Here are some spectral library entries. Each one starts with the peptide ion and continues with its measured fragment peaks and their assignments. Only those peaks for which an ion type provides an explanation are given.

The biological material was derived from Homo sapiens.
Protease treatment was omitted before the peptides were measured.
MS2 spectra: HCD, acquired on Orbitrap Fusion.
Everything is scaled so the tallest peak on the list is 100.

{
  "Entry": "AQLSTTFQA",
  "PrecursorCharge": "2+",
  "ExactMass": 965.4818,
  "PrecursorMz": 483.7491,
  "ms2": [[84.044,35,"Imm-Q-NH3"],[86.096,17,"Imm-L/I"],[90.055,13,"y1"],[101.071,29,"Imm-Q"],[120.081,100,"Imm-F"],[173.129,10,"int LS-CO"],[183.076,18,"b2-NH3"],[200.103,68,"b2"],[201.087,23,"y2-NH3"],[201.124,7,"int LS"],[218.114,18,"y2"],[221.129,6,"int TF-CO"],[231.113,3,"int TF-H2O"],[242.150,3,"int QL"],[249.124,4,"int TF"],[276.135,15,"int FQ"],[313.188,15,"b3"],[348.156,7,"y3-NH3"],[365.183,7,"y3"],[377.183,6,"int TFQ"],[400.221,9,"b4"],[466.233,10,"y4"],[474.743,3,"prec-H2O^2"],[478.232,7,"int TTFQ"],[501.269,5,"b5"],[549.270,3,"y5-H2O"],[567.282,7,"y5"],[584.306,14,"b6-H2O"],[602.317,17,"b6"],[654.311,5,"y6"],[731.376,8,"b7-H2O"],[749.386,12,"b7"],[767.395,8,"y7"],[877.444,4,"b8"]]
}
Conf.: 99%